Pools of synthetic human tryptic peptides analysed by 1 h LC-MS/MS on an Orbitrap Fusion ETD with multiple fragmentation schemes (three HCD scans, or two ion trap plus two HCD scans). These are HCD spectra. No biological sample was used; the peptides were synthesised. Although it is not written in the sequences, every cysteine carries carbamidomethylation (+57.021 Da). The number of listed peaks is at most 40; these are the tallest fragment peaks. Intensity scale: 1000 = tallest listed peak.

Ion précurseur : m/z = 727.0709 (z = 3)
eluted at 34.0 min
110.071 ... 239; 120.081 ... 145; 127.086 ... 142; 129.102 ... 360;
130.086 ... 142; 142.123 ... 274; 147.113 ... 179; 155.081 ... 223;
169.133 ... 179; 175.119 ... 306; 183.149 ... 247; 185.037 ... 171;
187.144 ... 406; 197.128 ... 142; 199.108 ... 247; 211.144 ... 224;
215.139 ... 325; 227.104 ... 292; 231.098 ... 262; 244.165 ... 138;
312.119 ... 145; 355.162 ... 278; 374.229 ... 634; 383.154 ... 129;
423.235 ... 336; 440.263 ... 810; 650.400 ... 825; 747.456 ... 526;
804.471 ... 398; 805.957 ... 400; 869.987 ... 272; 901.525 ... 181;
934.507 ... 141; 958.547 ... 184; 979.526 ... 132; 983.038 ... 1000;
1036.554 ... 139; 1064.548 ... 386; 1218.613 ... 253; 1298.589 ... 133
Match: LTPEQPRIGASAGPGPPLPPAR
Assignment confidence: confident, 99%
Modifications: none | Chemical formula: C97H159N29O28 | Share of listed intensity explained: 71% | Cleavages seen: 11 of 21 | Order not shown by the fragments: L1-T2, P6-A12, P17-L18, P19-A21
Fragment annotation:
127.086 → internal GP-CO
155.081 → internal GP
175.119 → y1
183.149 → internal PL-CO
187.144 → a2
197.128 → b2-H2O
199.108 → internal TP
211.144 → internal PL
215.139 → b2
227.104 → internal PE
355.162 → internal PEQ
374.229 → y7^2+
423.235 → y4-NH3
440.263 → y4
650.400 → y6
747.456 → y7
804.471 → y8
805.957 → y17^2+
869.987 → y18^2+
901.525 → y9
934.507 → y19^2+
958.547 → y10
983.038 → y20^2+